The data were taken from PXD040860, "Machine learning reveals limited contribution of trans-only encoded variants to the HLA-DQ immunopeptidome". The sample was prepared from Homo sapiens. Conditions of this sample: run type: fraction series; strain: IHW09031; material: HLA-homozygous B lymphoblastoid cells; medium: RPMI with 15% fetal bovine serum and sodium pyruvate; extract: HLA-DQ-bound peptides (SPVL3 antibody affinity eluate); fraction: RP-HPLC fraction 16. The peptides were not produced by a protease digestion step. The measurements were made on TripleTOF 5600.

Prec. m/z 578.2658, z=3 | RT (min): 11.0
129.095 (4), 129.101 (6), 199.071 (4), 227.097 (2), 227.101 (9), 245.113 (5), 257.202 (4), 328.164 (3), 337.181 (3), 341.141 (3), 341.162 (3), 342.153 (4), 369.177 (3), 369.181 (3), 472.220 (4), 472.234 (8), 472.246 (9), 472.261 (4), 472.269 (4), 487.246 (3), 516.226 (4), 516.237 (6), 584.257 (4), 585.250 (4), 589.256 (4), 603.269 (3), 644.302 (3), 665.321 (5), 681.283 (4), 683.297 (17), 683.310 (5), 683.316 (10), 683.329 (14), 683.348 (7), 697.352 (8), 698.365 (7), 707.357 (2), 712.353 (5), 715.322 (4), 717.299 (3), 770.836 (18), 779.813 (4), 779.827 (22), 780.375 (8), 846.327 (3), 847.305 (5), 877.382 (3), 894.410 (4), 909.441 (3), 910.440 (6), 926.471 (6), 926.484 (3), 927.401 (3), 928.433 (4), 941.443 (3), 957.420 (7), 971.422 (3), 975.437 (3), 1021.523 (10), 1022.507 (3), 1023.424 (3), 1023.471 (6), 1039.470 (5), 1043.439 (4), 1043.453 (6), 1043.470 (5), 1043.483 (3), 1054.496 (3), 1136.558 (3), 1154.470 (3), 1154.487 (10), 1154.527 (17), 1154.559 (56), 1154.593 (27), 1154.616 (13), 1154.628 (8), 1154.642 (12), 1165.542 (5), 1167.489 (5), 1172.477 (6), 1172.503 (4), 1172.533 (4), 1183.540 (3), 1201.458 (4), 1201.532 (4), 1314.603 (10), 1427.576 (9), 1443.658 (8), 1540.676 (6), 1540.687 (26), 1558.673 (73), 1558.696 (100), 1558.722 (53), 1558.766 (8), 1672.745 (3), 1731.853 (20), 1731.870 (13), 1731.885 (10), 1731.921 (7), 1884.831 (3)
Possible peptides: {"EEKESEDKPEIEDVG": "99%"}
Mods: none | Precursor mass error: +4.0 ppm | Protein match: Heat shock protein HSP 90-alpha (HSP90AA1, P07900) | Taxon: Homo sapiens | Measured neutral mass: 1731.776 Da
Peaks accounted for: b3-H2O+ = 369.177, b4+ = 516.226, b5-H2O+ = 585.250, b5+ = 603.269, b13-H2O++ = 770.836, b13++ = 779.827, b7+ = 847.305, b8-H2O+ = 957.420, b8+ = 975.437, b9-H2O+ = 1054.496, b10-H2O+ = 1183.540, b10+ = 1201.532, b11+ = 1314.603, b12+ = 1443.658, b13-H2O+ = 1540.676, b13+ = 1558.673